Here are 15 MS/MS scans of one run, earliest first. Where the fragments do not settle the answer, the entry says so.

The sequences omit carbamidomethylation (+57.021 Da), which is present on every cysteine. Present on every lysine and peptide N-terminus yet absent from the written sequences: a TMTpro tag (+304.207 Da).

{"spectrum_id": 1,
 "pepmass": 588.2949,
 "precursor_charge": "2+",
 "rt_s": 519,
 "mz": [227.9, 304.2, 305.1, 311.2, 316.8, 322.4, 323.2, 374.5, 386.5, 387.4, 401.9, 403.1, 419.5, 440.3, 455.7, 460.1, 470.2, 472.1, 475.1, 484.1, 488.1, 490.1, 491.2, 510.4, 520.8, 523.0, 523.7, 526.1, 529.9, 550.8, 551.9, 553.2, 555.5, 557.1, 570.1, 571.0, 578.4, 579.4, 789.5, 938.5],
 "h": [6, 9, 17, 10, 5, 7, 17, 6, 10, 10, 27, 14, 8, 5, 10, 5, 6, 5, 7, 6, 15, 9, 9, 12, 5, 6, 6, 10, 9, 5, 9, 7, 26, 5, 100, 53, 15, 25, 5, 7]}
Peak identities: none
Peptide: unknown

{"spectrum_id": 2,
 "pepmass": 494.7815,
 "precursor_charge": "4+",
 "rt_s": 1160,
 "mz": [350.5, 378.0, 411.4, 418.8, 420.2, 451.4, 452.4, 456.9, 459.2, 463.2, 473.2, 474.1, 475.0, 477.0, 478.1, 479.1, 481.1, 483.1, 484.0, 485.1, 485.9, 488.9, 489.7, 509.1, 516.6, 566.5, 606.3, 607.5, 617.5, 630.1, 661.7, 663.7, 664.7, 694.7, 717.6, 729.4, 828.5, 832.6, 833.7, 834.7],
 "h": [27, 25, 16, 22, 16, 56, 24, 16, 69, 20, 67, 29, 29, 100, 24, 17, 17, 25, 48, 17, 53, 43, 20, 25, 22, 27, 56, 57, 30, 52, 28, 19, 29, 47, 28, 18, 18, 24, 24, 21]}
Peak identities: none
Peptide: not identified

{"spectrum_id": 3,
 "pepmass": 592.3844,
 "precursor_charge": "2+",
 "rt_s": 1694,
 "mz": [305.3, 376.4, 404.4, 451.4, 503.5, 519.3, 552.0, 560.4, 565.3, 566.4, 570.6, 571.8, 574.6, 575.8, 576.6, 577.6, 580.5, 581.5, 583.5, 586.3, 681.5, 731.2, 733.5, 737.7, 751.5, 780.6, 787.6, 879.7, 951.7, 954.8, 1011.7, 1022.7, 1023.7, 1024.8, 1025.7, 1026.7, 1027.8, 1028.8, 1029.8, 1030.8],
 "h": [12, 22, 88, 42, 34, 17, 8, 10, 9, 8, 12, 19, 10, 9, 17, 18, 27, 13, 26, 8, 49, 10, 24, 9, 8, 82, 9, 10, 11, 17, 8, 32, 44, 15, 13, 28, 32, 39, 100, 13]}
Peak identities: none
Peptide: unknown

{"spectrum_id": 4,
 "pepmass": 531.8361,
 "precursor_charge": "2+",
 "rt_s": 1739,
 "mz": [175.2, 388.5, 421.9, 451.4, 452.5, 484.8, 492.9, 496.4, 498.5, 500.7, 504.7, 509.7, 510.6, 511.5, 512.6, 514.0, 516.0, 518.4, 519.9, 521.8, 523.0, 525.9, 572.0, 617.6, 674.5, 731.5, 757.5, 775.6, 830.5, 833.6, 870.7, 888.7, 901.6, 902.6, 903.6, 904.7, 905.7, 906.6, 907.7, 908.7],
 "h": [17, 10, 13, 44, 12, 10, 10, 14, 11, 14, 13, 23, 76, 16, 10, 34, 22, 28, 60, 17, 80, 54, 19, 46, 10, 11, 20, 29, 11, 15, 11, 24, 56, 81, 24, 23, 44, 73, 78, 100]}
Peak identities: y1 +R = 175.2 | b3 +GGV = 518.4 | b4 +V = 617.6 | b5 +G = 674.5 | b6 +T = 775.6 | b7 +L = 888.7 | b6-H2O = 757.5 | precursor-H2O²⁺ = 523.0
Peptide: GGVVGTLR, leaning

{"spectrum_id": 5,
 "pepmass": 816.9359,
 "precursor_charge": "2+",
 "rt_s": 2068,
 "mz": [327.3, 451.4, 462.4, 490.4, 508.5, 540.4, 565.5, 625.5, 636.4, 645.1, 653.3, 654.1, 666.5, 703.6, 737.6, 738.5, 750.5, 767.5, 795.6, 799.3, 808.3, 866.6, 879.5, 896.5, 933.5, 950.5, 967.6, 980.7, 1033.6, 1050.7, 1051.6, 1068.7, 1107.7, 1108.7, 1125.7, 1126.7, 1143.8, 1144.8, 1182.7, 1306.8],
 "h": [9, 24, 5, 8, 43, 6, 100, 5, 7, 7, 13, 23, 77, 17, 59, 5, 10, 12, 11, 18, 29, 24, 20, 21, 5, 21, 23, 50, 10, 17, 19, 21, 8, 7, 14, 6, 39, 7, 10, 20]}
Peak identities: none
Peptide: not identified

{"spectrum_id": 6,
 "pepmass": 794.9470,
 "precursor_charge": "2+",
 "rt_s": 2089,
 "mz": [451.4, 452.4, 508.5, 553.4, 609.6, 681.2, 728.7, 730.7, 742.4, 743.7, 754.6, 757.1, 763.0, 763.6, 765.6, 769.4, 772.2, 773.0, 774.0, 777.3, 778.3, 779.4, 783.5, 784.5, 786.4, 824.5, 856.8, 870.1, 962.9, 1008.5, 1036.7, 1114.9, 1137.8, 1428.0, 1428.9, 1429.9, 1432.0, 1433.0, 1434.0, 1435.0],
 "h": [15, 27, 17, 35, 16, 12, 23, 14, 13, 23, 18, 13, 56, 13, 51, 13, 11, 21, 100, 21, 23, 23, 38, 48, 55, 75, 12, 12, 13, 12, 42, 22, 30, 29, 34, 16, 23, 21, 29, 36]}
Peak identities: y1 +K = 451.4 | y2 +G = 508.5 | y3 +T = 609.6 | y5 +SQ = 824.5 | y7 +PD = 1036.7 | y8 +T = 1137.8 | b1 +F = 452.4 | b2 +T = 553.4 | b4 +PD = 765.6 | precursor-H2O²⁺ = 786.4
Peptide: FTPDSQTGK, leaning

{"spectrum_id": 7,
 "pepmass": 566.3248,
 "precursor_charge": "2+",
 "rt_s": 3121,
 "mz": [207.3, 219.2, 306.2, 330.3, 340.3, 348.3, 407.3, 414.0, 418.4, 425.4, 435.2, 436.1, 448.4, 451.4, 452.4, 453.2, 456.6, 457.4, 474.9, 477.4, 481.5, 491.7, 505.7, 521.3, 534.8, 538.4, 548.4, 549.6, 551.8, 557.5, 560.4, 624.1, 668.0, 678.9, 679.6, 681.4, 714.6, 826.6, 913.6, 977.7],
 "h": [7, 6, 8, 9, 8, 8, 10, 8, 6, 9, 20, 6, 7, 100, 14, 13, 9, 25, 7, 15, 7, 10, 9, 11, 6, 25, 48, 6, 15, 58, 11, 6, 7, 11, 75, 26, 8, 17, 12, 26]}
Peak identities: none
Peptide: no reliable match

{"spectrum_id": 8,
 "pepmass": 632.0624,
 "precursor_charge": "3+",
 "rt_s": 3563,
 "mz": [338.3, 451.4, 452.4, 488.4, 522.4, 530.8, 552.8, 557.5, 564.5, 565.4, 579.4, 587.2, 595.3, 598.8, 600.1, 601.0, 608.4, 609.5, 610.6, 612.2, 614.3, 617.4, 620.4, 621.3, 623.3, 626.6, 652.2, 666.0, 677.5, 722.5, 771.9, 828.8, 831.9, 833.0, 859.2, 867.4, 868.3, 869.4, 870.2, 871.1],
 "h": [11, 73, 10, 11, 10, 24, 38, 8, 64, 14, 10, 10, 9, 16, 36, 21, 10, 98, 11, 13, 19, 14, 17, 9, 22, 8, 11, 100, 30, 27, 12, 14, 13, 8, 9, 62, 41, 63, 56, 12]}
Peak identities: y1 +K = 451.4 | y2 +L = 564.5 | y3 +I = 677.5 | b3²⁺ +VRD = 338.3 | b7²⁺ = 552.8 | b8²⁺ +L = 609.5 | b9²⁺ +I = 666.0 | b10²⁺ +L = 722.5 | y1 isotope = 452.4 | y2 isotope = 565.4
Peptide: VRDEAQTLILK, tentative

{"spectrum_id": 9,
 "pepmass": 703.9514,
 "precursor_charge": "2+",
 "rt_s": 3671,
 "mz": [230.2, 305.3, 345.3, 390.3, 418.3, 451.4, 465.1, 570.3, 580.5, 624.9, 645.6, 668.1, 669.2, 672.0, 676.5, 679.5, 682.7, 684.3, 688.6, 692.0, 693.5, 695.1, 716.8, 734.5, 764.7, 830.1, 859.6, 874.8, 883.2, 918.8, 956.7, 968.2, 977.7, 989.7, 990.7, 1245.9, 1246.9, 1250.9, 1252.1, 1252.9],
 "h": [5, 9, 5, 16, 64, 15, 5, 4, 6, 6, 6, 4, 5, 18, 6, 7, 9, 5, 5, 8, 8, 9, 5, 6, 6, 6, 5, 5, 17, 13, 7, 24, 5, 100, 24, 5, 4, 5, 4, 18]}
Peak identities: y1 +K = 451.4 | y2 +E = 580.5 | y3 +L = 693.5 | y4 +A = 764.7 | y6 +PQ = 989.7 | b1 +I = 418.3 | b6 = 956.7 | y3-NH3 = 676.5 | a1 = 390.3 | precursor-H2O²⁺ = 695.1 | y6 isotope = 990.7
Peptide: IPQALEK, leaning

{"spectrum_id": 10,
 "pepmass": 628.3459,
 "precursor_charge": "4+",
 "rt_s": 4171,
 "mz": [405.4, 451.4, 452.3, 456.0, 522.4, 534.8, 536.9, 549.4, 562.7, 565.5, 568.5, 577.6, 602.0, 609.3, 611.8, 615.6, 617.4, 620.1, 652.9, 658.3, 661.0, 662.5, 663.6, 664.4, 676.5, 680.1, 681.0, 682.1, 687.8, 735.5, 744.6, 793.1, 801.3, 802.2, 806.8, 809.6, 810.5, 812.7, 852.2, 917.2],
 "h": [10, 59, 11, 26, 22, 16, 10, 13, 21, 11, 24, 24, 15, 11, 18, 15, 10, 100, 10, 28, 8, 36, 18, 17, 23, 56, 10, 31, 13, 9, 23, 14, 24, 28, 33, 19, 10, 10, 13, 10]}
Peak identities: none
Peptide: no confident match

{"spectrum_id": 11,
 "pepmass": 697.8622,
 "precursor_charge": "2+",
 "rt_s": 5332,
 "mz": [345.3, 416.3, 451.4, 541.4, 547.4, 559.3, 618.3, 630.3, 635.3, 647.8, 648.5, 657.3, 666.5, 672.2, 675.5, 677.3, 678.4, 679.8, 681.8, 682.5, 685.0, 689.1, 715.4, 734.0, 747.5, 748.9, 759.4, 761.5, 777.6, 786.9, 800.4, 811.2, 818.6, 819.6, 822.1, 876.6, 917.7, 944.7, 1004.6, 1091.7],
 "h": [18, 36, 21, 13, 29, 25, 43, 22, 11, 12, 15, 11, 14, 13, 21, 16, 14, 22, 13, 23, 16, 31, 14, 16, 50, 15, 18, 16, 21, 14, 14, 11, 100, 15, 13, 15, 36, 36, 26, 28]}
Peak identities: none
Peptide: none found

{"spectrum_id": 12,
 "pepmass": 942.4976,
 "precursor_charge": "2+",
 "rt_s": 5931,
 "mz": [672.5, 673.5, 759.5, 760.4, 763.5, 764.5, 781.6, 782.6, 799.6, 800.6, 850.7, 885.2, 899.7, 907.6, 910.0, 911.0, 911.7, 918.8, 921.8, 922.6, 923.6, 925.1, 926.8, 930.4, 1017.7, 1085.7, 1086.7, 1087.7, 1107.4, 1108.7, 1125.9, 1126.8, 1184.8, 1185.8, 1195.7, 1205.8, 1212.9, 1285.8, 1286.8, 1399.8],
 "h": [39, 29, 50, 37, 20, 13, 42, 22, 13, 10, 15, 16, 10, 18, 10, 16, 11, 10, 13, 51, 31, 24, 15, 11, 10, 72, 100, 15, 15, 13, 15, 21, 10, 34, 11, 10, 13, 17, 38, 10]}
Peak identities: none
Peptide: unassigned

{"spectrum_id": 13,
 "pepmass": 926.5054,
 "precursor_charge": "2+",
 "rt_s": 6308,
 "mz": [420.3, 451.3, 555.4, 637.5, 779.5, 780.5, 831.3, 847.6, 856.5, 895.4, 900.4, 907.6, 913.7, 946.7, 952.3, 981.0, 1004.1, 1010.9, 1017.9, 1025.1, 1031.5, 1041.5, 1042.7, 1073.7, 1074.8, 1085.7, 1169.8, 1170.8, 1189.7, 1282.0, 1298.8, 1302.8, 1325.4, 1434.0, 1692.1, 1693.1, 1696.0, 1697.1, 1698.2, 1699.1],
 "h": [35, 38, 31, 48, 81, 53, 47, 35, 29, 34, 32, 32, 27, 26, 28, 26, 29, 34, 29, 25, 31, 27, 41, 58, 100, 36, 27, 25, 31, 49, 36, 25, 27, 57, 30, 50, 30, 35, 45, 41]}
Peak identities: y5 = 555.4 | y9 = 1073.7 | b1 +D = 420.3 | b4 +MLD = 779.5 | b5 +Q = 907.6
Peptide: DMLDQVYQPLAVR, doubtful

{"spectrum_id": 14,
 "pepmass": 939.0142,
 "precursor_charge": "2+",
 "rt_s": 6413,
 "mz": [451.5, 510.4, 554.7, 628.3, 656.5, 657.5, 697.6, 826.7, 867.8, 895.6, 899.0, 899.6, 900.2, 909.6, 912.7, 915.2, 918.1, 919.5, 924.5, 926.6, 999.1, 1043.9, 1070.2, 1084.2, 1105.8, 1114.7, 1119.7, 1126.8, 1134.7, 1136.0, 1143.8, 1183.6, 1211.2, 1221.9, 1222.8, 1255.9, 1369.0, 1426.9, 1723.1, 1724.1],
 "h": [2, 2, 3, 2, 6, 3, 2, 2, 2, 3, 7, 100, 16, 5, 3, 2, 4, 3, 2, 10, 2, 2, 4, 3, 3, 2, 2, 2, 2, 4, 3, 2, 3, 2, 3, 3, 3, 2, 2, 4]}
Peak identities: none
Peptide: no reliable match

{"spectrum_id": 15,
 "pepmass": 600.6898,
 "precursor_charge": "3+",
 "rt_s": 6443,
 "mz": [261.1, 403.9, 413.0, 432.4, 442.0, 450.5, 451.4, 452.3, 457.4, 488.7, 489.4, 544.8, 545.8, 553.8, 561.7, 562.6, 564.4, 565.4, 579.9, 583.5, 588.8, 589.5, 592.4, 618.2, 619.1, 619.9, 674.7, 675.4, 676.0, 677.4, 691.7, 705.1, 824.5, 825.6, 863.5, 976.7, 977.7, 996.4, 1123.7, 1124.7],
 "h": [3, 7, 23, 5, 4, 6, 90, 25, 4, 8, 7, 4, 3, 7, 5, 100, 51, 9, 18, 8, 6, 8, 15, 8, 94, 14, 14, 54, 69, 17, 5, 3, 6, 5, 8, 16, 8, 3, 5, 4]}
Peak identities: y1 +K = 451.4 | y2 +L = 564.4 | y3 +L = 677.4 | y4 +M[Oxidation] = 824.5 | y4²⁺ = 413.0 | y10²⁺ = 705.1 | b7 = 976.7 | b7²⁺ = 488.7 | b8 +M[Oxidation] = 1123.7 | b8²⁺ = 562.6 | b9²⁺ +L = 619.1 | b10²⁺ +L = 675.4 | y1 isotope = 452.3 | y2 isotope = 565.4 | b7 isotope = 977.7 | b8 isotope = 1124.7
Peptide: SGIQNTAM[Oxidation]LLK, leaning

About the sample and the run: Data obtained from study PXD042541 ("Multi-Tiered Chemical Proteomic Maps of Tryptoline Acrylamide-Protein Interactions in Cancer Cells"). Sample source (organism): Homo sapiens. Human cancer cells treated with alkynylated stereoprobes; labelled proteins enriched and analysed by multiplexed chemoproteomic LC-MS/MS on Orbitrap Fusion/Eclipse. The proteins were cleaved with trypsin. Fragmented using CID. Fragment m/z values are accurate only to about 0.5.